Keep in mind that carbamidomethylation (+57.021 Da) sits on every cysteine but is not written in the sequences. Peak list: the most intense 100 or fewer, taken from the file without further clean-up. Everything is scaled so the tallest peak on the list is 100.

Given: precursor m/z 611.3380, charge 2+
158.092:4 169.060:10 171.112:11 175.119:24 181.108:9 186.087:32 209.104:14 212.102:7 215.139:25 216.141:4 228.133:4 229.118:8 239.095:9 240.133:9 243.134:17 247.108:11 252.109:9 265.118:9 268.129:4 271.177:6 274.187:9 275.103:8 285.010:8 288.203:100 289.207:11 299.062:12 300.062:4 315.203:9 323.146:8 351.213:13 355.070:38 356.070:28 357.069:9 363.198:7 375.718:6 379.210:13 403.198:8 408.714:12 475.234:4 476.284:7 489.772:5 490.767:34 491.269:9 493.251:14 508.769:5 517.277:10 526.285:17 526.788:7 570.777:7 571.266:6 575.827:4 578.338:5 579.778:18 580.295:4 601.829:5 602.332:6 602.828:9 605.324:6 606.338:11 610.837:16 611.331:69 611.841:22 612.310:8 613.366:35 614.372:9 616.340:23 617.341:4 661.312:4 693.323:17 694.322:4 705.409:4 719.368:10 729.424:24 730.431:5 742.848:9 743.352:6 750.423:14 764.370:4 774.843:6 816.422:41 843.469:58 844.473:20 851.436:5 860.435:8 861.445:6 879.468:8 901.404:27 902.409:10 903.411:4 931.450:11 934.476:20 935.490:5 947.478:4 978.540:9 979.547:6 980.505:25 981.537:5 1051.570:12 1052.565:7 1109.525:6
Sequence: AVAHNIVNDIR (0.99)
PTMs: none; Elemental formula: C52H88N18O16; Monoisotopic mass: 1220.6626 Da; Explained intensity: 37%; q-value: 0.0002; Source protein: Sulfide-quinone reductase (sqr, O67931); Residues: 323-333; Species: Aquifex aeolicus; Observed mass: 1220.661 Da; Peptide ends: one end was not made by the enzyme
Fragment matches: y(1)-NH3 158.09; b(2) 171.11; y(1) 175.12; y(2)-NH3 271.18; y(2) 288.20; y(2) M+1 289.21; internal-AHN 323.15; a(4) 351.21; b(4) 379.21; y(8) 2+ 490.77; y(8) 2+ M+1 491.27; b(5) 493.25; y(4) 517.28; y(9) 2+ 526.29; y(9) 2+ M+1 526.79; y(10) 2+ 575.83; a(6) 578.34; parent-H2O 2+ 602.33; parent-NH3 2+ 602.83; b(6) 606.34; y(5) 616.34; y(5) M+1 617.34; b(7) 705.41; y(6) 729.42; y(6) M+1 730.43; y(7) 843.47; y(7) M+1 844.47; b(9) 934.48; y(9) 1051.57; y(9) M+1 1052.57

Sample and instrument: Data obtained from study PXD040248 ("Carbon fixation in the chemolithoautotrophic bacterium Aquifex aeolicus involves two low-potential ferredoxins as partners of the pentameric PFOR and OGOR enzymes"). The sample analysed here came from Aquifex aeolicus. The sample: strain: VF5; material: cells; medium: SME mineral medium with thiosulfate under H2/CO2; time: late exponential phase; extract: total protein extract (5% SDS), S-Trap digestion. Digestion enzyme: trypsin. How were the spectra acquired? On Q Exactive, using HCD.